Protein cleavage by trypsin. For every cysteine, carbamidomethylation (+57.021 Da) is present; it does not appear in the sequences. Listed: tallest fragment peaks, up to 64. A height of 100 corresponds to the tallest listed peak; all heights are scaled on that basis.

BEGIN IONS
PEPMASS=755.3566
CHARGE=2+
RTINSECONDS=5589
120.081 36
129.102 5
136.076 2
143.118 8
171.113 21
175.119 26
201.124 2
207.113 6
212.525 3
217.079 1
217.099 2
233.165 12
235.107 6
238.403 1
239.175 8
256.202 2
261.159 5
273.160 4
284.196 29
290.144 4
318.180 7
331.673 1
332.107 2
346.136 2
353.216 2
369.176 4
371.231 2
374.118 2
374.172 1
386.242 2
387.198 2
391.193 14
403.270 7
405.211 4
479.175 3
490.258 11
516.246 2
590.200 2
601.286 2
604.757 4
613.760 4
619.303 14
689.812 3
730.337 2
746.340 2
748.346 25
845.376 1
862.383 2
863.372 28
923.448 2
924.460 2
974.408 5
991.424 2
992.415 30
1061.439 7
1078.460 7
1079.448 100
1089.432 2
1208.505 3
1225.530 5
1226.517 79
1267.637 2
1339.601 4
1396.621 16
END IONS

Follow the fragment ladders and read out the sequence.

The precursor, m/z 755.3566 with charge state 2+, has neutral mass 1508.699 Da.

y series, C-terminal end first, starting from the mass of water plus a proton (19.018):
y1 175.119: +156.101 = R
y2 290.144: +115.025 = D
y3 391.193: +101.049 = T
y4 490.258: +99.065 = V
y5 619.303: +129.045 = E
y6 748.346: +129.043 = E
y7 863.372: +115.026 = a mass that would fit D
y8 992.415: +129.043 = E
y9 1079.448: +87.033 = S
y10 1226.517: +147.069 = F
y11 1339.601: +113.084 = L/I
y12 1396.621: +57.020 = G
Remaining mass between the last y ion and MH+: 113.08 = L/I

b ions in order from the N-terminus, measured from a proton (1.007):
b2 171.113: +170.106 = a gap consistent with A + V, or G + L/I
b3 284.196: +113.083 = L/I

These steps get as far as LGLFSE[gap 115.026]EEVTDR, leaving the gaps open. L = Leu or Ile.

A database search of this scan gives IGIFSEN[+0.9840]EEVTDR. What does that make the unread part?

115.026 = N[+0.9840] (calculated 115.027)
Whole peptide: calculated 1508.699 Da, measured 1508.699.

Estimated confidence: 0.99
Fragment annotation: 120.081: F immonium, 143.118: a2+, 171.113: b2+, 175.119: y1+, 201.124: VT internal, 207.113: FS-CO internal, 233.165: IF-CO internal, 235.107: FS internal, 256.202: a3+, 261.159: IF internal, 284.196: b3+, 290.144: y2+, 318.180: GIF internal, 332.107: SEN[+0.9840] internal, 374.118: EN[+0.9840]E internal, 391.193: y3+, 405.211: GIFS internal, 479.175: FSEN[+0.9840] internal, 490.258: y4+, 604.757: y10-H2O++, 613.760: y10++, 619.303: y5+, 689.812: y12-H2O++, 730.337: y6-H2O+, 748.346: y6+, 863.372: y7+, 974.408: y8-H2O+, 992.415: y8+, 1061.439: y9-H2O+, 1079.448: y9+, 1208.505: y10-H2O+, 1226.517: y10+, 1339.601: y11+, 1396.621: y12+